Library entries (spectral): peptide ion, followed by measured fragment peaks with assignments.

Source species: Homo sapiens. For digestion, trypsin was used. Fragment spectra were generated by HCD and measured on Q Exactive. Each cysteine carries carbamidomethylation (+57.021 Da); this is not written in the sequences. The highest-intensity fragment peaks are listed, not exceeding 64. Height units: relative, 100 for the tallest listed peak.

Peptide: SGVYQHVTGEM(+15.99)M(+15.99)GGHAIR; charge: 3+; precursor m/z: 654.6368
- 610.341|100 = y(6)
- 633.303|77 = p-CH4SO³⁺
- 244.129|73 = b(3)
- 682.328|64 = y(13)-CH4SO²⁺
- 136.076|63 = imm. Y
- 948.489|61
- 474.748|59
- 891.467|59
- 200.139|58
- 1127.523|53 = y(11)-CH4SO
- 446.237|51
- 693.377|50 = y(7)-CH4SO
- 175.119|49 = y(1)
- 1070.521|47
- 129.102|45
- 564.264|39 = y(11)-CH4SO²⁺
- 714.326|39 = y(13)²⁺
- 237.135|38
- 110.071|38 = imm. H
- 359.239|37 = y(3)
- 771.376|36 = b(7)
- 657.329|35
- 672.310|34 = b(6)
- 1013.500|33
- 496.298|33 = y(4)
- 867.431|32
- 1058.489|32 = b(10)
- 827.890|32 = y(15)-CH4SO²⁺
- 553.319|32 = y(5)
- 757.376|31 = y(7)
- 645.805|31 = y(12)²⁺
- 292.129|28
- 1191.523|27 = y(11)
- 596.264|27 = y(11)²⁺
- 209.140|27
- 645.309|26
- 680.371|25
- 611.970|25
- 429.187|24 = int YQH
- 794.416|24
- 737.848|24
- 379.193|23 = y(7)²⁺
- 855.432|23
- 452.709|23 = y(8)²⁺
- 462.730|23
- 199.108|23
- 420.710|23 = y(8)-CH4SO²⁺
- 859.888|23 = y(15)²⁺
- 613.800|23 = y(12)-CH4SO²⁺
- 513.742|22
- 1026.474|22 = y(10)-CH4SO
- 650.330|22
- 985.506|22
- 1019.527|21
- 288.203|21 = y(2)
- 627.296|21
- 528.255|20 = int VYQH
- 552.263|20
- 147.112|20
- 942.464|20
- 1063.530|20
- 872.424|19 = b(8)
- 407.192|18 = b(4)
- 573.595|18 = y(15)³⁺
Confidence: 0.99

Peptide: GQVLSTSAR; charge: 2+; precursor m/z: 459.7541
- 186.087|100 = b(2)
- 634.351|96 = y(6)
- 733.419|81 = y(7)
- 521.267|73 = y(5)
- 129.102|39
- 169.061|38 = b(2)-NH3
- 175.119|37 = y(1)
- 486.303|23
- 285.155|21 = b(3)
- 450.774|18
- 434.235|14 = y(4)
- 183.113|14 = int LS-H2O
- 201.123|13 = int LS
- 264.168|11
- 625.377|11
- 129.066|11
- 288.203|11
- 748.402|9
- 120.081|9
- 240.134|9
- 152.034|9
- 158.092|8 = a(2)
- 186.124|8
- 715.465|7
- 743.455|7
- 185.165|7 = int VL-CO
- 141.066|6
- 747.397|6
- 333.188|5 = y(3)
- 545.339|5
- 574.310|5
- 453.243|5
- 432.271|5
- 761.471|5
- 377.240|5
- 660.365|5
- 110.071|5
- 616.342|5 = y(6)-H2O
- 112.087|5 = imm. R-NH3
- 416.297|5
- 511.251|4
- 102.055|4
- 187.107|4
- 453.576|4
- 115.087|4
- 753.472|4
- 268.129|4 = b(3)-NH3
- 437.273|4
- 316.161|3 = y(3)-NH3
- 442.263|3
- 847.466|3
- 353.217|3
- 114.819|3
- 276.171|3
- 213.160|3 = int VL
- 301.150|3
- 617.327|3 = y(6)-NH3
- 503.257|3 = y(5)-H2O
- 846.467|3
- 321.706|3
- 485.247|3
- 273.174|2
- 611.323|2
- 113.071|2
Confidence: 0.99

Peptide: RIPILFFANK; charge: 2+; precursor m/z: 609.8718
- 129.102|100 = y(1)-H2O
- 497.235|100
- 120.081|95 = imm. F
- 740.480|85 = b(6)
- 398.167|74
- 223.107|64
- 887.547|56 = b(7)
- 582.324|51
- 958.585|50 = b(8)
- 1073.615|45
- 930.591|45 = a(8)
- 261.156|42 = y(2)
- 593.411|39 = b(5)
- 1072.625|33 = b(9)
- 147.113|33 = y(1)
- 689.355|32
- 226.118|30
- 480.208|30
- 859.553|30 = a(7)
- 464.670|28
- 469.239|26
- 475.225|25
- 500.206|25
- 511.250|25
- 175.119|25
- 332.193|24 = y(3)
- 270.108|22
- 601.358|22 = p-NH3²⁺
- 712.484|20 = a(6)
- 130.086|19 = y(1)-NH3
- 251.102|18
- 588.308|18
- 244.129|18 = y(2)-NH3
- 593.293|17
- 479.261|16 = y(4)
- 285.156|16
- 136.075|16
- 802.441|15
- 287.134|14
- 199.180|14
- 172.072|14
- 450.673|13
- 213.086|13
- 303.887|13
- 270.192|13 = b(2)
- 380.147|12
- 355.069|12
- 297.155|12
- 949.550|12 = y(8)
- 209.092|12
- 565.296|12
- 637.794|11
- 286.150|11
- 758.853|11
- 780.869|11
- 480.328|11 = b(4)
- 271.140|11
- 186.087|11
- 1044.628|10 = a(9)
- 303.866|10
- 479.224|9
- 462.198|9
- 211.144|6
- 565.418|6 = a(5)
Confidence: 0.99

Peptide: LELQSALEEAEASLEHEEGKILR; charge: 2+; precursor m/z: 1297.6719
- 1289.162|100 = p-NH3²⁺
- 981.546|97 = y(8)
- 1381.743|84 = y(12)
- 1310.706|81 = y(11)
- 243.134|74 = b(2)
- 1581.821|73 = y(14)
- 1110.589|59 = y(9)
- 1510.784|59 = y(13)
- 1710.865|59 = y(15)
- 586.403|57 = y(5)
- 1288.664|56 = p-H2O²⁺
- 1839.909|54 = y(16)
- 1176.604|52 = y(21)²⁺
- 642.345|50 = b(6)
- 175.119|46 = y(1)
- 715.445|45 = y(6)
- 844.487|43 = y(7)
- 1223.674|39 = y(10)
- 1056.032|39 = y(19)²⁺
- 144.238|38
- 383.192|34
- 1952.992|33 = y(17)
- 356.218|31 = b(3)
- 401.287|29 = y(3)
- 242.150|28 = int LQ
- 496.276|26
- 144.182|26
- 288.203|25 = y(2)
- 1013.515|24 = b(9)
- 755.429|23 = b(7)
- 624.334|21 = b(6)-H2O
- 884.472|21 = b(8)
- 514.286|21
- 1012.517|21 = y(18)²⁺
- 1120.063|21 = y(20)²⁺
- 976.999|20 = y(17)²⁺
- 484.276|19 = b(4)
- 529.261|18
- 1112.052|18
- 144.294|17
- 511.250|17
- 625.320|17 = b(6)-NH3
- 2111.067|15 = y(19)
- 215.139|15 = a(2)
- 371.192|14 = int ELQ
- 571.308|14 = b(5)
- 1084.552|14 = b(10)
- 401.202|14 = int SALE
- 1280.159|14
- 2024.036|14 = y(18)
- 771.387|13
- 512.232|13
- 1213.594|13 = b(11)
- 400.219|12 = int LQSA
- 920.456|11 = y(16)²⁺
- 373.244|11
- 529.381|9 = y(4)
- 329.182|9 = int LQS
- 737.417|9 = b(7)-H2O
- 272.160|9 = int SAL
- 353.181|8 = int ELQ-H2O
- 971.467|8
- 254.149|8 = int SAL-H2O
- 855.933|8 = y(15)²⁺
Confidence: 0.99